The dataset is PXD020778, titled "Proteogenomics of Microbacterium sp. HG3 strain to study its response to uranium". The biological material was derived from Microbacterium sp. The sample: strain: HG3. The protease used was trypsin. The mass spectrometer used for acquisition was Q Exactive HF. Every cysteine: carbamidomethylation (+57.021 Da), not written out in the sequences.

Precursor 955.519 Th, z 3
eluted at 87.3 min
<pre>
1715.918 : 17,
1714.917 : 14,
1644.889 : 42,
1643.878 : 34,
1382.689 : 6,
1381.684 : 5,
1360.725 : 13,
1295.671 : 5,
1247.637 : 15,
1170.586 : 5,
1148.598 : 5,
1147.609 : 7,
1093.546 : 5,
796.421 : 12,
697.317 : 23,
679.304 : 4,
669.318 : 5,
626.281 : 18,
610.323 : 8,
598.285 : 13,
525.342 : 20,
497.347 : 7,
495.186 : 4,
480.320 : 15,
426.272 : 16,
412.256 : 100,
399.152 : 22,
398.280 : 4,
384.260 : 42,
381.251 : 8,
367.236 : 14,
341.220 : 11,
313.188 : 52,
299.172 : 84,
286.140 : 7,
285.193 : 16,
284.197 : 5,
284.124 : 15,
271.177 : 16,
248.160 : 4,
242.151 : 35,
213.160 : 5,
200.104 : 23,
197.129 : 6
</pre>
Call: IGAAVIPGEDGGIAPSVLGGSHLSVFNTTK
Match probability: 90%
Theoretical neutral mass: 2863.5080 Da | Backbone bonds with an ion: 12 of 29
Marked peaks:
y2 248.160
y5 610.323
y7 796.421
y12 1247.637
y13 1360.725
y16 1643.878
y17 1714.917
y22++ 1093.546
y24++ 1170.586
b3 242.151
b4 313.188
b5 412.256
b6 525.342
a4 285.193
a5 384.260
a6 497.347
int. GAA 200.104
int. VI 213.160
int. PGE 284.124
int. AVI 284.197
int. GAAV 299.172
int. VIPG 367.236
int. AVIP 381.251
int. PGED 399.152
y16 M+1 1644.889
y17 M+1 1715.918